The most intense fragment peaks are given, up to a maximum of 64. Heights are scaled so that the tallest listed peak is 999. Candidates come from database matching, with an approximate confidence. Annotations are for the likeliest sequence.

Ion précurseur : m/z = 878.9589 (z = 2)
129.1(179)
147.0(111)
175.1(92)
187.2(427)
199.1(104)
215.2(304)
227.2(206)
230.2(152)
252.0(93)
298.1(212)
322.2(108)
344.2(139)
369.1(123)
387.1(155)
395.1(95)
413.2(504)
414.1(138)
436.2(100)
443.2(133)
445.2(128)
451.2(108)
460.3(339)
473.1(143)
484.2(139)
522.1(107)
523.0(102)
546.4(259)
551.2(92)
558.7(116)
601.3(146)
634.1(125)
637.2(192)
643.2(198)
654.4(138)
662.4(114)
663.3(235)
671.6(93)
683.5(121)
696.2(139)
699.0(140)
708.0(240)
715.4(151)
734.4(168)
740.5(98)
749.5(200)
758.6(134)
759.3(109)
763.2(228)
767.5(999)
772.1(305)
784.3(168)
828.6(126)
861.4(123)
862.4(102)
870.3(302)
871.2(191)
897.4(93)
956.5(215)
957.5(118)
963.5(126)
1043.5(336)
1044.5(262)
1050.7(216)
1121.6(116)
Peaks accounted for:
y1-H2O	129.1
y1	147.0
a2	187.2
b2	215.2
b3	344.2
a4	445.2
b4	473.1
y5	546.4
b5	601.3
y6	683.5
y14++	772.1
b7-NH3	784.3
y15++	828.6
precursor-H2O++	870.3
y9	956.5
y9 isotope	957.5
y10	1043.5
y10 isotope	1044.5
Putative peptide: TLEEQLSGDTHGLTKK
Certainty: confident
Mods: none
Molecular formula: C74H125N21O28
Calculated monoisotopic mass: 1755.9003 Da
Precursor mass error: +1.7 ppm
Backbone bonds with an ion: 10 of 15
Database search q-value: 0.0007
Precursor neutral mass: 1755.903 Da
Stretches of unproven order: G8-T10, G12-K15

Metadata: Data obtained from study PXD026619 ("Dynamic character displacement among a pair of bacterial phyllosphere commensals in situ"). Species listed for the study: Rhizobium sp. Leaf68 and Sphingomonas sp. Leaf257. The proteins underwent trypsin digestion. Peptides were fragmented with HCD and the spectra were recorded on Orbitrap Fusion. Fragment masses are of low resolution, good to about 0.5 m/z.